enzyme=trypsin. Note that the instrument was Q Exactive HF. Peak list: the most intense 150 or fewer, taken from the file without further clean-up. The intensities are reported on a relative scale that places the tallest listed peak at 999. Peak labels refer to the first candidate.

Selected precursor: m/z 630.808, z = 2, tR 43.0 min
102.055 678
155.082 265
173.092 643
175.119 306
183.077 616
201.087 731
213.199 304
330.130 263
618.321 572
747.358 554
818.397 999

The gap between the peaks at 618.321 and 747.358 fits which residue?
The match is glutamate (E): gap 129.037, residue mass 129.043.

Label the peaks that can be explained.
mz,ion
175.12,y_1 +R
618.32,y_6
747.36,y_7 +E
818.40,y_8 +A
201.09,b_2 +EA
330.13,b_3 +E
183.08,b_2-H2O
102.06,a_1
173.09,a_2

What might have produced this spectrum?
{"EAELAEAETAAR": "99%"}